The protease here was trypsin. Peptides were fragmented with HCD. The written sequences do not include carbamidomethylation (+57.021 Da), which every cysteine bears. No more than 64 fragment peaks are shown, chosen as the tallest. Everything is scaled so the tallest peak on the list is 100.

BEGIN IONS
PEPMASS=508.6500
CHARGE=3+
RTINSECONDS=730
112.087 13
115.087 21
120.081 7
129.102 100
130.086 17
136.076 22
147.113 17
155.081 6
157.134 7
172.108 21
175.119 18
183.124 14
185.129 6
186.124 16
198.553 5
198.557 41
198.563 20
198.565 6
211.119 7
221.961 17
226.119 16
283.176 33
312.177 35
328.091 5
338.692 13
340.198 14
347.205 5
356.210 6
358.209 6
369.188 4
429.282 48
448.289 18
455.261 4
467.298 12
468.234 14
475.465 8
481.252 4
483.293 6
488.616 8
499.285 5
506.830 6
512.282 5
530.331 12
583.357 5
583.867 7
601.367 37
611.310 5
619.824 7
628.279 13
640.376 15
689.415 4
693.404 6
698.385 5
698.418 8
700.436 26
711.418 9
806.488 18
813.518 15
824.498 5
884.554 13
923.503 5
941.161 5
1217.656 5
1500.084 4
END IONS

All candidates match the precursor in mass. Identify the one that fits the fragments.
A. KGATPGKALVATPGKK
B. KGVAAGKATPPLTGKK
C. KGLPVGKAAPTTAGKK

KGATPGKALVATPGKK, listed as A. The counts of b and y ions that match are 19 for A, 4 for B and 4 for C.

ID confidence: 0.99
Ion assignments: 129.102 [y1-H2O+], 429.282 [y4+], 601.367 [y6+], 312.177 [b7-NH3++], 283.176 [internal PGK], 700.436 [y7+], 806.488 [b9-H2O+], 147.113 [y1+], 130.086 [y1-NH3+], 186.124 [b2+], 813.518 [y8+], 640.376 [b7+], 340.198 [b4-H2O+], 884.554 [y9+], 467.298 [internal PGKAL], 530.331 [y5+], 711.418 [b8+], 698.418 [y15++], 157.134 [internal AL-CO], 583.867 [y12++], 120.081 [b3-H2O++], 358.209 [b4+], 356.210 [b8++], 506.830 [y10++], 693.404 [b8-H2O+], 185.129 [internal AL], 155.081 [internal PG], 512.282 [b6+], 583.357 [y6-H2O+], 824.498 [b9+], 347.205 [b8-H2O++], 455.261 [b5+], 689.415 [b15++]